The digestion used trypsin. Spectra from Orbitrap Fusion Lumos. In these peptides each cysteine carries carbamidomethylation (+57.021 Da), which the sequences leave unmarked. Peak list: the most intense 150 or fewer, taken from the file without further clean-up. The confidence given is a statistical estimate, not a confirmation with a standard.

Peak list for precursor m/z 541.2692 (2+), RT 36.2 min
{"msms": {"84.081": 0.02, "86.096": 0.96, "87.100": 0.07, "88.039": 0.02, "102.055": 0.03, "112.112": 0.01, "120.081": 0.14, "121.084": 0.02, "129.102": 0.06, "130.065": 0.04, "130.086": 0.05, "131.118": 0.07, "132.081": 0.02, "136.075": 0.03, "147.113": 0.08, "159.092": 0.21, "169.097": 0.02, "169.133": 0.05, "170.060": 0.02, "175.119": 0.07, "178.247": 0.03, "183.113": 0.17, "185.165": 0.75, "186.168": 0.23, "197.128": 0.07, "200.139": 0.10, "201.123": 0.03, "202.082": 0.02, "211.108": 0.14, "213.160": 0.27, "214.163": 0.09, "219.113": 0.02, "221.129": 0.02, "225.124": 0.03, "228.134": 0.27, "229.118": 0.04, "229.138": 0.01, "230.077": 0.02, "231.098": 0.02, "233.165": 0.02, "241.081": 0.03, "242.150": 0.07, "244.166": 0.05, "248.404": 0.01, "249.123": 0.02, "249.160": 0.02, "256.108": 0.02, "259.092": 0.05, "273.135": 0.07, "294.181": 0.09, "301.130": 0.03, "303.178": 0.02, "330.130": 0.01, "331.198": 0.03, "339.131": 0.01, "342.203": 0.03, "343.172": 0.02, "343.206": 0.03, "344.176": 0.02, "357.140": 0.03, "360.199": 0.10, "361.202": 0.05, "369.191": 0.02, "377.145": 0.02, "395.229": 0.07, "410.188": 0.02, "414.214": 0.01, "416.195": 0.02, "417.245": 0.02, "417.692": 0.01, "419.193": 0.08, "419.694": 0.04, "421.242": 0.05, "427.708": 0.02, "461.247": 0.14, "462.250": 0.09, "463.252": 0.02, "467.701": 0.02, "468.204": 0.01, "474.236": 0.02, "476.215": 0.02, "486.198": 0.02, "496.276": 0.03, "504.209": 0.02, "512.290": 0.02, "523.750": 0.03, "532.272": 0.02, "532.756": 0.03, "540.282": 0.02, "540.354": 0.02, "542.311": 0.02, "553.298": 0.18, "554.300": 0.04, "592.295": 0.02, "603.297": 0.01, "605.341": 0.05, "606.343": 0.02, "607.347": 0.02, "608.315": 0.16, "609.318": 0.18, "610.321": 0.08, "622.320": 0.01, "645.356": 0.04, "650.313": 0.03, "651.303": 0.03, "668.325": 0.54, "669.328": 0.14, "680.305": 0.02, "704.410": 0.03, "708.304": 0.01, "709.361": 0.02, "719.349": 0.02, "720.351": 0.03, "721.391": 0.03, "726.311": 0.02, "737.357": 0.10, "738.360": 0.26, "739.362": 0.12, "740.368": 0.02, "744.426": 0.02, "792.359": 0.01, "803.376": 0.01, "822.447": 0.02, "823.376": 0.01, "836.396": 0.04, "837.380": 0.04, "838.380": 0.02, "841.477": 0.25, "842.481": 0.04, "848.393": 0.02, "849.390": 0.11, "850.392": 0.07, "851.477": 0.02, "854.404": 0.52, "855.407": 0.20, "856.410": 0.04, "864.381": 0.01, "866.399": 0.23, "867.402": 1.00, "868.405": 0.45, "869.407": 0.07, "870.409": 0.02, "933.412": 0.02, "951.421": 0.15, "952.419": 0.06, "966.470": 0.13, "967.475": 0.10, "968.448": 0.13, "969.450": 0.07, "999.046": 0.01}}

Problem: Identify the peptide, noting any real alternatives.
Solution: LNWN[Deamidated]GTTFK
Posterior probability: 99%

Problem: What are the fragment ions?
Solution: imm(L/I) 86.10; y6 668.33; y7 854.40; b2 228.13; imm(W) 159.09; y7 13C 855.41; y5 553.30; y8-NH3 951.42; b2-NH3 211.11; y6 13C 669.33; imm(F) 120.08; y8 968.45; a2 200.14; y2 294.18; y7-NH3(2+) 419.19; y1 147.11; y8 13C 969.45; y3 395.23; imm(L/I) 13C 87.10; int NW-CO 273.14; y1-H2O 129.10; y8-NH3 13C 952.42; y1-NH3 130.09; y7-NH3(2+) 13C 419.69; y5 13C 554.30; y7 13C2 856.41; y7-NH3 837.38; y7-H2O 836.40; y6-NH3 651.30; y6-H2O 650.31; p-NH3(2+) 532.76; y4 496.28; int NW 301.13; y8-NH3(2+) 476.22; y7-NH3 13C 838.38; int TF 249.12; y7(2+) 427.71; imm(F) 13C 121.08; int TF-CO 221.13; imm(K-NH3) 84.08; b2 13C 229.14; b3 414.21

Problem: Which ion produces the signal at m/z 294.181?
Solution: The ion y2 accounts for m/z 294.181: the last 2 residues (FK), charge 1+.

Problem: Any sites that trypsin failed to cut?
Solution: No missed sites.

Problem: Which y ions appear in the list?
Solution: y1, y2, y3, y4, y5, y6, y7 and y8.